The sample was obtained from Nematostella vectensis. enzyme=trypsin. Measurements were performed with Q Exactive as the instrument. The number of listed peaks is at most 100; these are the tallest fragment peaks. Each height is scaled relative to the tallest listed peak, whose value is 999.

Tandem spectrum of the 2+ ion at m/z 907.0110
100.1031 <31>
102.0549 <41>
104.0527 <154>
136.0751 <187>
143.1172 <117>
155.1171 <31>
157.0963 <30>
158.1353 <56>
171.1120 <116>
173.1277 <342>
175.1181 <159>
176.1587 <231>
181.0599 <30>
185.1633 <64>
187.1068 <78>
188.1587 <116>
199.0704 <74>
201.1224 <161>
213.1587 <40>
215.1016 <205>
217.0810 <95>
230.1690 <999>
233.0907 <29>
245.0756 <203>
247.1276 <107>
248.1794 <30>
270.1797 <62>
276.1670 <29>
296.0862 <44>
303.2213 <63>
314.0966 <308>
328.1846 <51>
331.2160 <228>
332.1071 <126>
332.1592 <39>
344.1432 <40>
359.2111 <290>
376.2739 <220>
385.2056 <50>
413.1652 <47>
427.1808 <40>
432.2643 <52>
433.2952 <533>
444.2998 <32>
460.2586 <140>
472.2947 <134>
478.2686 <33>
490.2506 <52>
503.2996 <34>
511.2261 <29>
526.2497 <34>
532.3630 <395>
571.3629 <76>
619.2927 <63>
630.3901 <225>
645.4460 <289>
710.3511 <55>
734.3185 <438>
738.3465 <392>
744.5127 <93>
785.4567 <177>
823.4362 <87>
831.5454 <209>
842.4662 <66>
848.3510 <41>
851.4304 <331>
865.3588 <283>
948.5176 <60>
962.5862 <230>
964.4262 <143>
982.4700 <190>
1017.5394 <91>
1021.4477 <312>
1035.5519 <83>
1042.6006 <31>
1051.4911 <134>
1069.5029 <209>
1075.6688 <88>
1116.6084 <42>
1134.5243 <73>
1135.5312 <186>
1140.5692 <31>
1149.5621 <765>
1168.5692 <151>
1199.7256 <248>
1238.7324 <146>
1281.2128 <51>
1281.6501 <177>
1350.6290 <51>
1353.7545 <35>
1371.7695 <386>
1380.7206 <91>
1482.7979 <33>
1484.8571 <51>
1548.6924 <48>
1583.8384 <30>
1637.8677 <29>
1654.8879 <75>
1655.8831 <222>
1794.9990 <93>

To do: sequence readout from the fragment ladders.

Precursor (2+) at m/z 907.0110: neutral mass 1812.007 Da.

y ladder as read from the C-terminus, with water plus a proton (19.018) as the base:
y1 376.2739: +357.2561 = K(+229.16)
y2 433.2952: +57.0213 = G
y3 532.3630: +99.0678 = V
y4 645.4460: +113.0830 = L/I
y5 744.5127: +99.0667 = V
y6 831.5454: +87.0327 = S
y7 962.5862: +131.0408 = M
y8 1075.6688: +113.0826 = L/I
y9 1238.7324: +163.0636 = Y
y10 1353.7545: +115.0221 = D
y11 1482.7979: +129.0434 = E
Delta (MH+ - last y): 330.22 = T with the terminal +229.16

With a proton (1.007) as the starting point, the b ladder from the N-terminus reads:
b1 331.2160: +330.2087 = T with the terminal +229.16
b2 460.2586: +129.0426 = E
b4 738.3465: +278.0879 = a gap (could be D + Y, or M + M(+15.99), in either order)
b5 851.4304: +113.0839 = L/I
b6 982.4700: +131.0396 = M
b7 1069.5029: +87.0329 = S
b8 1168.5692: +99.0663 = V
b9 1281.6501: +113.0809 = L/I
b10 1380.7206: +99.0705 = V
From the final b ion to the whole peptide (MH+ minus water): 414.28 = a gap (could be G + K(+229.16), in either order)

The peptide matched here is (tmt)-TEDYIMSVIVGK(tmt); its mass is calculated as 1812.011 Da. These steps cannot tell L from I.

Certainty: very high
Ions assigned: {"immonium E": 102.0549, "immonium M": 104.0527, "immonium Y": 136.0751, "whole tag": 230.1690, "int. IVG": 270.1797, "a1": 303.2213, "b1": 331.2160, "int. IMS": 332.1592, "y1": 376.2739, "a2": 432.2643, "y2": 433.2952, "b2": 460.2586, "y3": 532.3630, "y4": 645.4460, "a4": 710.3511, "b4": 738.3465, "y5": 744.5127, "a5": 823.4362, "y6": 831.5454, "b5": 851.4304, "y7": 962.5862, "b6": 982.4700, "b7-H2O": 1051.4911, "b7": 1069.5029, "y8": 1075.6688, "a8": 1140.5692, "b8": 1168.5692, "y9": 1238.7324, "b9": 1281.6501, "y10": 1353.7545, "b10": 1380.7206, "y11": 1482.7979}